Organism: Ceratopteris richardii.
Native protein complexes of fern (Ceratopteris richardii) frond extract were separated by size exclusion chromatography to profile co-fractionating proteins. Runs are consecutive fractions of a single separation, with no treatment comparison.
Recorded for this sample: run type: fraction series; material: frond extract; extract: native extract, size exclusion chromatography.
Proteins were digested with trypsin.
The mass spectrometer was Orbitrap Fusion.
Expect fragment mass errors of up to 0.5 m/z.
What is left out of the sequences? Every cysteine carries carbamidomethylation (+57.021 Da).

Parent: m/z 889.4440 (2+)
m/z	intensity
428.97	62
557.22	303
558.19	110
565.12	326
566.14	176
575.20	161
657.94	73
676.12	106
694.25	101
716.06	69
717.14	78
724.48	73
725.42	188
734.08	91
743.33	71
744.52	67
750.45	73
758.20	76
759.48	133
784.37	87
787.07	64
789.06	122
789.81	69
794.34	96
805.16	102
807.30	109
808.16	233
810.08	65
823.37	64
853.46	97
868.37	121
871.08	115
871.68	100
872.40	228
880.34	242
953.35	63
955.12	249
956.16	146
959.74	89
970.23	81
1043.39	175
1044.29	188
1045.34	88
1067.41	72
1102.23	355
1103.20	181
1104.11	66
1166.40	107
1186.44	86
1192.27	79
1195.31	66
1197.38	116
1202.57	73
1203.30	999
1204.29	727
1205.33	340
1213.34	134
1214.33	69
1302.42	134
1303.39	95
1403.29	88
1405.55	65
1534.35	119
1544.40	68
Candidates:
* FLNTVTFFNEPSFSK, 0.99
PTMs: none
Formula: C85H120N18O24
Bond coverage: 8 of 14
From protein: Uncharacterized protein (KP509_38G046400, A0A8T2Q3I6)
Measured neutral mass: 1776.873 Da
Annotation: b5-H2O (557.22), b5-H2O isotope (558.19), y5 (565.12), b5 (575.20), b6 (676.12), y6 (694.25), b7-H2O (805.16), y7 (808.16), b7 (823.37), p-H2O 2+ (880.34), b8-NH3 (953.35), y8 (955.12), y8 isotope (956.16), b8 (970.23), b9-NH3 (1067.41), y9 (1102.23), y9 isotope (1103.20), b10-H2O (1195.31), y10 (1203.30), y10 isotope (1204.29), b10 (1213.34), b10 isotope (1214.33), y11 (1302.42), y11 isotope (1303.39), b13 (1544.40)